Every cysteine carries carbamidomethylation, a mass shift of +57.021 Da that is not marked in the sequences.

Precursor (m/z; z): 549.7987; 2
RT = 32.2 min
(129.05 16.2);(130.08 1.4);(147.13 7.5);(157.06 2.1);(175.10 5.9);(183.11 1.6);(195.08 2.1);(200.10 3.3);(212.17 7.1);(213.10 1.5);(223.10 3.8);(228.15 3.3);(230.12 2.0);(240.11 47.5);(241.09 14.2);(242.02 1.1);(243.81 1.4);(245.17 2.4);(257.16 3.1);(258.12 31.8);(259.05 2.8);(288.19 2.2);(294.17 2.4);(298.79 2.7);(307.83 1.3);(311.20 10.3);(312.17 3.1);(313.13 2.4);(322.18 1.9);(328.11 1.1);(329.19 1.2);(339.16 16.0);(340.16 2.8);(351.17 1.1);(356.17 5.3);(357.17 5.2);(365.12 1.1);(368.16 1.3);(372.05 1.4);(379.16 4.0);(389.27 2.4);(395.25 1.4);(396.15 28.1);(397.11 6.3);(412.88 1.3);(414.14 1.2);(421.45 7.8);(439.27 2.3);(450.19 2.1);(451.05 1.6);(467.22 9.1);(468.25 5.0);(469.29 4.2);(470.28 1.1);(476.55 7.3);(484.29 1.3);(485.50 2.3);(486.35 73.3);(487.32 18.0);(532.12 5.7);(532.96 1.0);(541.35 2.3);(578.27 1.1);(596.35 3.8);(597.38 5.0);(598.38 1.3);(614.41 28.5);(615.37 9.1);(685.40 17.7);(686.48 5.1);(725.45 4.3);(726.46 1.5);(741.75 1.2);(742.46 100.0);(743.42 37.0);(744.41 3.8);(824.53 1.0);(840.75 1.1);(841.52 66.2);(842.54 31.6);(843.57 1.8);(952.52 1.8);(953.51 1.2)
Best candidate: EQVGAQPTLR
Match confidence: confident, 99%
Other contenders: none found
Mods: none
Monoisotopic mass: 1097.5829 Da
Intensity explained: 76%
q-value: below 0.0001
Neutral mass: 1097.583 Da
Order not shown by the fragments: E1-Q2
Assignments: 742.46 (y7+), 486.35 (y4+), 841.52 (y8+), 240.11 (b2-H2O+), 743.42 (y7+ isotope), 258.12 (b2+), 842.54 (y8+ isotope), 614.41 (y5+), 396.15 (b4-H2O+), 487.32 (y4+ isotope), 685.40 (y6+), 339.16 (b3-H2O+), 467.22 (b5-H2O+), 615.37 (y5+ isotope), 421.45 (y8++), 175.10 (y1+), 357.17 (b3+), 686.48 (y6+ isotope), 597.38 (y5-NH3+), 725.45 (y7-NH3+), 389.27 (y3+), 288.19 (y2+), 157.06 (y1-H2O+), 230.12 (a2+), 726.46 (y7-NH3+ isotope), 598.38 (y5-NH3+ isotope)

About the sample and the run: The enzyme used for digestion was trypsin. Tandem mass spectra were obtained on Orbitrap Fusion by means of HCD fragmentation. Expect fragment mass errors of up to 0.5 m/z.